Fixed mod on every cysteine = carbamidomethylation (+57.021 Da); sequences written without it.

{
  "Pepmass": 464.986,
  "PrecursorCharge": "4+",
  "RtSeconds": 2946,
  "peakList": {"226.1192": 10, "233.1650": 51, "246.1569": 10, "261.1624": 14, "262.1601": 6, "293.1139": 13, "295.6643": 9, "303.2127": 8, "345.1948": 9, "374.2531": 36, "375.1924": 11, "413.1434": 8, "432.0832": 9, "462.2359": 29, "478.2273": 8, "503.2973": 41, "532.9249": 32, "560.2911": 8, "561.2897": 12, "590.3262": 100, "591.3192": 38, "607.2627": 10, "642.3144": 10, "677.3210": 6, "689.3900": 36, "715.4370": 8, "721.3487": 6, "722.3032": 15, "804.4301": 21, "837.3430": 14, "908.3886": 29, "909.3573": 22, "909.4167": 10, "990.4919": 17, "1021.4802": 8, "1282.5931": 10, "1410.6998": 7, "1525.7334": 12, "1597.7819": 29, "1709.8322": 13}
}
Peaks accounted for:
233.17: a2
261.16: b2
293.11: internal YE
295.66: y5^2
303.21: y2
345.19: y6^2
374.25: y3
478.23: internal ADKY
503.30: y4
532.92: y13^3
590.33: y5
689.39: y6
721.35: b6-17
804.43: y7
990.49: y8
1282.59: y10
1410.70: y11
1525.73: y12
1709.83: y14
Putative IDs:
* FLADKYEWDVSEARK: 99%
Modifications: none | Calculated mass: 1855.9105 Da | Intensity explained: 59%

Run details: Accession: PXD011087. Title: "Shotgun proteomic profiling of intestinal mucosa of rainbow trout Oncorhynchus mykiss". Source species: Oncorhynchus mykiss. Protease: trypsin. Measurements were performed with TripleTOF 5600 as the instrument.